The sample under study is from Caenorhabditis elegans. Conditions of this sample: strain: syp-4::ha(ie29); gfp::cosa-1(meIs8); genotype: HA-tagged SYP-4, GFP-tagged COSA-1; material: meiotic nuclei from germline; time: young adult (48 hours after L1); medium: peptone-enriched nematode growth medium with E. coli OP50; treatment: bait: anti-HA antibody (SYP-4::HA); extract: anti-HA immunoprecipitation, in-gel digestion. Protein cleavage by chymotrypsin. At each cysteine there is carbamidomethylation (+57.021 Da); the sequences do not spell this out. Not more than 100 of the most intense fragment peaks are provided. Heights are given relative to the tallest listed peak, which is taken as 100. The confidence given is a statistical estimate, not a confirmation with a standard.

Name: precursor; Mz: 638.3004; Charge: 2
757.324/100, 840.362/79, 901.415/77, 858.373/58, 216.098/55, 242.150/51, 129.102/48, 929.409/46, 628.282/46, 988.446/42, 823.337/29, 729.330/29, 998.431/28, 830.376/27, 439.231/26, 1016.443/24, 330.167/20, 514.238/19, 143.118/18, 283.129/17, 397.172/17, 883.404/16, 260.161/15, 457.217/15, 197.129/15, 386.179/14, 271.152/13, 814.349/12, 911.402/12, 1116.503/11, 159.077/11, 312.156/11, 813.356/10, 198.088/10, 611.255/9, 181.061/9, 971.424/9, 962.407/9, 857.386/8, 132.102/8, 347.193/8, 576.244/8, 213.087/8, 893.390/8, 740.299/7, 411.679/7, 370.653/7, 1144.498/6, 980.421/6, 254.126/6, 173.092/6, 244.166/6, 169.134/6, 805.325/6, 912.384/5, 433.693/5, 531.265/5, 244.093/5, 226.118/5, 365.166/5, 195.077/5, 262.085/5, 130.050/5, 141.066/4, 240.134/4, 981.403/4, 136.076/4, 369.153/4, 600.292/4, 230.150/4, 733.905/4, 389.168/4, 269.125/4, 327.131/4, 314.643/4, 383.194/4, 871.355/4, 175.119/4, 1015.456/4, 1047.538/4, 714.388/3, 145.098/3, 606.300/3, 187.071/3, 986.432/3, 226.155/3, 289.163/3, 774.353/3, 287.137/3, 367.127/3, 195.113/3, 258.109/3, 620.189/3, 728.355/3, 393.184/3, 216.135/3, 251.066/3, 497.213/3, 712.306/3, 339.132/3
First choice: NRDAGNETASQL 0.99
Precursor error: +0.9 ppm; Backbone bonds with an ion: 10 of 11; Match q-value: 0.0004; Protein: t-SNARE coiled-coil homology domain-containing protein (syx-7, O62236); Protein positions: 4-15; Protein's organism: Caenorhabditis elegans; Measured neutral mass: 1274.586 Da; Order not fixed by the main ion series: N1-R2
Assigned peaks: y1 (132.102); y2 (260.161); y3 (347.193); b2 (271.152); b3 (386.179); b4 (457.217); b5 (514.238); b6 (628.282); b6^2 (314.643); b7 (757.324); b8 (858.373); b9 (929.409); b10 (1016.443); b11 (1144.498); y2-H2O (242.150); y3-NH3 (330.167); b2-NH3 (254.126); b3-NH3 (369.153); b5-NH3 (497.213); b6-NH3 (611.255); b7-NH3 (740.299); b7-NH3^2 (370.653); b8-H2O (840.362); b9-H2O (911.402); b9-NH3 (912.384); b10-H2O (998.431); a7 (729.330); a8 (830.376); a9 (901.415); a10 (988.446); a11 (1116.503); AS-H2O internal (141.066); TA-CO internal (145.098); AS internal (159.077); TA internal (173.092); DA internal (187.071); SQ-H2O internal (198.088); SQ internal (216.098); NE internal (244.093); ASQ-H2O internal (269.125); ASQ internal (287.137); ETAS internal (389.168)